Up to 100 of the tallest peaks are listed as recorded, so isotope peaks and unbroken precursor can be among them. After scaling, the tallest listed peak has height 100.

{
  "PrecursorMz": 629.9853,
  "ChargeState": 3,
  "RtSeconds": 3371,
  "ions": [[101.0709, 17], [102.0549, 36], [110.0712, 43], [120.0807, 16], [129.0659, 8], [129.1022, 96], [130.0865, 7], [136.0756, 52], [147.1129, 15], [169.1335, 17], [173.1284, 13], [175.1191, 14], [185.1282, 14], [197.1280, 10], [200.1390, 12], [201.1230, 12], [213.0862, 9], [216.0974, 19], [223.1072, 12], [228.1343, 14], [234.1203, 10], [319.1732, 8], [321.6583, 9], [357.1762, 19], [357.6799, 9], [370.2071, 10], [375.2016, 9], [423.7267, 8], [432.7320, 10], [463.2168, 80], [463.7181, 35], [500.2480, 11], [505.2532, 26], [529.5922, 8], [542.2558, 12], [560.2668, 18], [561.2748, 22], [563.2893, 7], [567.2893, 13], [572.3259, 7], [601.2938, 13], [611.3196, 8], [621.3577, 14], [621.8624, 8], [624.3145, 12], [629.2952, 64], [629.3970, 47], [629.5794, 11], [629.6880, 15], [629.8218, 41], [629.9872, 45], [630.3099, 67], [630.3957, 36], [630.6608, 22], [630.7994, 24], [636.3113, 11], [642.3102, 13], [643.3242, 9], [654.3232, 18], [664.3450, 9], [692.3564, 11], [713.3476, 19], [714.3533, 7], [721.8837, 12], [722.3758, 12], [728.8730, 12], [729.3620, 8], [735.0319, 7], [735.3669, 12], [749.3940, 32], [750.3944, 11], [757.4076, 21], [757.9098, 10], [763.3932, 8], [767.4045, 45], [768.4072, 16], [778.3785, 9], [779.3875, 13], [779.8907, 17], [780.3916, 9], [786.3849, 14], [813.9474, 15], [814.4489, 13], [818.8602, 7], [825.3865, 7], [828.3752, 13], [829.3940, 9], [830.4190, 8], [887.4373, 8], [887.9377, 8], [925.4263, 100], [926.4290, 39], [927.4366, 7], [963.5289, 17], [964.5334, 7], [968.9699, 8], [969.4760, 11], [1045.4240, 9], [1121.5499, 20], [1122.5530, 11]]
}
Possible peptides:
1) SLTHQSIPVPDAHWSGR: almost certain
Modified residues: none
Chemical formula: C83H126N26O25
Calculated monoisotopic mass: 1886.9387 Da
Precursor mass error: -2.5 ppm
Share of listed intensity explained: 46%
Bonds covered: 12 of 16
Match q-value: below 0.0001
Order not fixed by the main ion series: S1-L2, T3-Q5, S15-G16
Explained peaks:
imm. Q	101.0709
imm. H	110.0712
int. PV-CO	169.1335
a2+	173.1284
y1+	175.1191
int. PV	197.1280
b2+	201.1230
int. PD	213.0862
int. QS	216.0974
y3+	319.1732
y5++	321.6583
y6++	357.1762
y6++ isotope	357.6799
b7-H2O++	375.2016
b8-H2O++	423.7267
b8++	432.7320
y8++	463.2168
y8++ isotope	463.7181
y4+	505.2532
y10++	561.2748
b5+	567.2893
p-NH3+++	624.3145
p+++	629.9872
b6-H2O+	636.3113
y5+	642.3102
b6+	654.3232
b13++	692.3564
y6+	713.3476
y6+ isotope	714.3533
b7-H2O+	749.3940
b7-H2O+ isotope	750.3944
b7+	767.4045
b7+ isotope	768.4072
y7+	828.3752
y8+	925.4263
y8+ isotope	926.4290
y8+ 2nd isotope	927.4366
b9+	963.5289
b9+ isotope	964.5334
y10+	1121.5499
y10+ isotope	1122.5530

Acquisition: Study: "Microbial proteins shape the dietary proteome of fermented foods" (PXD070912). Experimental condition: material: tempeh; extract: SDS lysate, S-Trap tryptic peptides. Proteins were subjected to digestion with trypsin. For these measurements the instrument was Orbitrap Exploris 480 and fragmentation was done by HCD.